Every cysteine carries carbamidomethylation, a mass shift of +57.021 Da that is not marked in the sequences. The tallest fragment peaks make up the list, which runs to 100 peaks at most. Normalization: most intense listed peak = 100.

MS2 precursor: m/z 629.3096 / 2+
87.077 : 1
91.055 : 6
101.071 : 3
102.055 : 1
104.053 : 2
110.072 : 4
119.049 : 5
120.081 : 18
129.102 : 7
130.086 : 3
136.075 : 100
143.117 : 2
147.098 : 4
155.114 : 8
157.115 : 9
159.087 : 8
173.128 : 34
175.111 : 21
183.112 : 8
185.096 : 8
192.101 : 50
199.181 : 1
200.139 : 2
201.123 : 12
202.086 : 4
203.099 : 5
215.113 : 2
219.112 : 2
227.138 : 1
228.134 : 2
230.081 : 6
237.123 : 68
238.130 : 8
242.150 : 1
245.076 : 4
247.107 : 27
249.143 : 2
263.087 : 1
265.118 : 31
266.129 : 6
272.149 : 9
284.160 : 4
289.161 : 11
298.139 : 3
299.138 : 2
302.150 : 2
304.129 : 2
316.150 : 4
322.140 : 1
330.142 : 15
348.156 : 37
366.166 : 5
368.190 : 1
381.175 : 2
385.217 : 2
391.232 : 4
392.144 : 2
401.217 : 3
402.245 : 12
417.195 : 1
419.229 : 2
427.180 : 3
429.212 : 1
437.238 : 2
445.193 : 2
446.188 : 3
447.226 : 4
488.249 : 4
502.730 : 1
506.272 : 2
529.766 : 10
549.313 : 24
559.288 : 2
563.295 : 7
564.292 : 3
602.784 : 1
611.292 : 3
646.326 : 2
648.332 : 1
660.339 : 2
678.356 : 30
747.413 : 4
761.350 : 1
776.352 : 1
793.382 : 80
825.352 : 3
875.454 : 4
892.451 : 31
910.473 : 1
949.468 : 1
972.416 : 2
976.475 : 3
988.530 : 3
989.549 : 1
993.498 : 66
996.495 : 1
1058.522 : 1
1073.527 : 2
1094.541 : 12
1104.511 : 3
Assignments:
  289.161 y2 +NR
  402.245 y3 +L
  549.313 y4 +F
  678.356 y5 +E
  793.382 y6 +D
  892.451 y7 +V
  993.498 y8 +T
  1094.541 y9 +T
  265.118 b2 +YT
  366.166 b3 +T
  385.217 y3-NH3
  660.339 y5-H2O
  776.352 y6-NH3
  976.475 y8-NH3
  488.249 y8-H2O^2
  247.107 b2-H2O
  348.156 b3-H2O
  447.226 b4-H2O
  237.123 a2
  173.128 int TV-CO
  183.112 int TV-H2O
  200.139 int LN-CO
  201.123 int TV
  228.134 int LN
  245.076 int DE
  298.139 int TVD-H2O
  316.150 int TVD
  392.144 int DEF
  417.195 int TTVD
  445.193 int TVDE
  102.055 imm. E
  120.081 imm. F
  136.075 imm. Y
Candidates:
1) YTTVDEFLNR [0.99]
Molecular formula: C56H84N14O19; Calculated monoisotopic mass: 1256.6037 Da; Matched intensity: 68%; Bond coverage: 8 of 9; Stretches of unproven order: N9-R10

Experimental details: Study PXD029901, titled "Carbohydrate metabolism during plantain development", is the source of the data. The sample was prepared from Musa AAB Group. Digestion protease: trypsin. The peptides were measured on Q Exactive.